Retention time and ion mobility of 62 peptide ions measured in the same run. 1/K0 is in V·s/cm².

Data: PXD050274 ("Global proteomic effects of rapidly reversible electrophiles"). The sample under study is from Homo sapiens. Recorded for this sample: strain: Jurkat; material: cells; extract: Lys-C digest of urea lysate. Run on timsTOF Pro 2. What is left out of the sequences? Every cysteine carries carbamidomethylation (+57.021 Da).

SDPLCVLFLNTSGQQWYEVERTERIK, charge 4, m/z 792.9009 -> 1/K0 0.961, RT 43.9 min
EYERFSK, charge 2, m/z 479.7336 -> 1/K0 0.801, RT 15.7 min
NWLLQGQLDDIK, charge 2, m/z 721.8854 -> 1/K0 1.020, RT 40.2 min
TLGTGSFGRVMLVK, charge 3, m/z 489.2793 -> 1/K0 0.831, RT 32.5 min
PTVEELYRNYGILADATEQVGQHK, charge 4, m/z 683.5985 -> 1/K0 0.941, RT 39.4 min
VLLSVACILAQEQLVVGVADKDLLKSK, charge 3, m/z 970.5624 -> 1/K0 1.109, RT 51.5 min
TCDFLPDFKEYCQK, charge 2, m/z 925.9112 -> 1/K0 1.095, RT 34.4 min
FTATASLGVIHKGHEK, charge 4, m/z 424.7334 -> 1/K0 0.725, RT 21.6 min
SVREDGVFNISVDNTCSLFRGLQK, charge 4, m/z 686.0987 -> 1/K0 0.918, RT 39.8 min
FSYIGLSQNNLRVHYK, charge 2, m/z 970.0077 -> 1/K0 1.201, RT 30.5 min
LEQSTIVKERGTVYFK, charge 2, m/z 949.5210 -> 1/K0 1.176, RT 25.5 min
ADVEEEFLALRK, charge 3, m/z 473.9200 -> 1/K0 0.745, RT 34.3 min
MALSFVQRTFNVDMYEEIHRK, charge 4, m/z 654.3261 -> 1/K0 0.851, RT 37.8 min
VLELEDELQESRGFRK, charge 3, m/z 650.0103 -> 1/K0 0.866, RT 30.6 min
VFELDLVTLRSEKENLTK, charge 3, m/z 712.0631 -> 1/K0 0.920, RT 36.2 min
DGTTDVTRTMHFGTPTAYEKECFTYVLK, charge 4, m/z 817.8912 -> 1/K0 1.016, RT 36.0 min
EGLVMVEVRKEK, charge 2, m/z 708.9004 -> 1/K0 1.003, RT 23.6 min
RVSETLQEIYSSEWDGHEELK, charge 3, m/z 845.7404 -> 1/K0 1.028, RT 34.0 min
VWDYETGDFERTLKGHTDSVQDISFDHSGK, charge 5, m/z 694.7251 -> 1/K0 0.932, RT 34.0 min
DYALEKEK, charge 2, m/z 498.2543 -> 1/K0 0.805, RT 17.6 min
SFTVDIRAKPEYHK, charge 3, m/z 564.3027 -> 1/K0 0.871, RT 23.6 min
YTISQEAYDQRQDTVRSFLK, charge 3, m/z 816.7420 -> 1/K0 0.988, RT 30.9 min
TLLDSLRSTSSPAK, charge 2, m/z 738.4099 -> 1/K0 1.029, RT 29.8 min
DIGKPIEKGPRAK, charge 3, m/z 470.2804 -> 1/K0 0.744, RT 14.4 min
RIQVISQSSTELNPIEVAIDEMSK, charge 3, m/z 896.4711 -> 1/K0 0.989, RT 47.8 min
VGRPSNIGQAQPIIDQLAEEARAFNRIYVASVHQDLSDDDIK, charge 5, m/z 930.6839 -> 1/K0 1.111, RT 48.1 min
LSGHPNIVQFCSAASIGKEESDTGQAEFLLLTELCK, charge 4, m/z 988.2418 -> 1/K0 1.161, RT 44.4 min
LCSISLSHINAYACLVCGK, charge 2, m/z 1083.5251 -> 1/K0 1.248, RT 38.2 min
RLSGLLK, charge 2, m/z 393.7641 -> 1/K0 0.775, RT 21.7 min
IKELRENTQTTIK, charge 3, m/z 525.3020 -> 1/K0 0.789, RT 17.2 min
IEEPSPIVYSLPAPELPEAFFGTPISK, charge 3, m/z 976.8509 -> 1/K0 1.076, RT 52.6 min
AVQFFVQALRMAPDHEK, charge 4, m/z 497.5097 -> 1/K0 0.754, RT 36.9 min
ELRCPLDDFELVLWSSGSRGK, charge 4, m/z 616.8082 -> 1/K0 0.844, RT 43.8 min
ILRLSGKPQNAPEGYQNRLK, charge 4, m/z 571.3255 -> 1/K0 0.889, RT 22.5 min
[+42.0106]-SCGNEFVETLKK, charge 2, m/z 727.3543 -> 1/K0 1.012, RT 30.4 min
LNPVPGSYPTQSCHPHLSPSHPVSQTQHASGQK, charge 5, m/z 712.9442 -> 1/K0 0.983, RT 21.8 min
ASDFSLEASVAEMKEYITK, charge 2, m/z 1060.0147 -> 1/K0 1.267, RT 44.0 min
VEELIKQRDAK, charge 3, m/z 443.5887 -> 1/K0 0.707, RT 16.4 min
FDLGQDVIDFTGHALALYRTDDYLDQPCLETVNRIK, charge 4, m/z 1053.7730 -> 1/K0 1.124, RT 50.5 min
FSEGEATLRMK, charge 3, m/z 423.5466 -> 1/K0 0.741, RT 23.5 min
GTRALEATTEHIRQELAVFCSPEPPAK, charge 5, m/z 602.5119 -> 1/K0 0.875, RT 38.1 min
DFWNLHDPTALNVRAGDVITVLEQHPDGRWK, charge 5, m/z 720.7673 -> 1/K0 0.933, RT 43.8 min
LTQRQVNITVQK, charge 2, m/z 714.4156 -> 1/K0 1.008, RT 20.8 min
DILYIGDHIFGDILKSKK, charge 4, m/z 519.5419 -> 1/K0 0.765, RT 43.9 min
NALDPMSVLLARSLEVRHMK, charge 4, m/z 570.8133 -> 1/K0 0.844, RT 39.7 min
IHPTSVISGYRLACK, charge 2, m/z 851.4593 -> 1/K0 1.144, RT 26.3 min
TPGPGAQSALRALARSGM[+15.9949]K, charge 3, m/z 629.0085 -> 1/K0 0.902, RT 26.2 min
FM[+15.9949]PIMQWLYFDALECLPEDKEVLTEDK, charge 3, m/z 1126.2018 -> 1/K0 1.114, RT 53.8 min
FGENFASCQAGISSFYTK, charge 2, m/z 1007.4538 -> 1/K0 1.135, RT 36.9 min
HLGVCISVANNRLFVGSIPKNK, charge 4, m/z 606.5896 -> 1/K0 0.894, RT 32.2 min
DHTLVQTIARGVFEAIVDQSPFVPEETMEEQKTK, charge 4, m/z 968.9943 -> 1/K0 1.110, RT 53.9 min
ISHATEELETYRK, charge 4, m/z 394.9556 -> 1/K0 0.709, RT 19.3 min
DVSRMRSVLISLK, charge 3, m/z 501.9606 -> 1/K0 0.792, RT 31.9 min
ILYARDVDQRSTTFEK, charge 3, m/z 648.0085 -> 1/K0 0.898, RT 23.8 min
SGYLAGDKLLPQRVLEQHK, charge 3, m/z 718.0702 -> 1/K0 0.976, RT 29.3 min
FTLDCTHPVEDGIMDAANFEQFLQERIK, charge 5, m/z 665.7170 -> 1/K0 0.901, RT 49.0 min
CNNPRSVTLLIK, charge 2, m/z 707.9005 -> 1/K0 1.007, RT 27.5 min
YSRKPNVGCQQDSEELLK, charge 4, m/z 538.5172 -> 1/K0 0.839, RT 21.1 min
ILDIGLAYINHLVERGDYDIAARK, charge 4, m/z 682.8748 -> 1/K0 0.906, RT 43.7 min
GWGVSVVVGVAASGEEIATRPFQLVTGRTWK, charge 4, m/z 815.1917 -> 1/K0 1.023, RT 50.1 min
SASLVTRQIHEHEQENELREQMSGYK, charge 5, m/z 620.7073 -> 1/K0 0.891, RT 25.2 min
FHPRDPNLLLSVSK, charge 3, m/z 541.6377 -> 1/K0 0.783, RT 28.5 min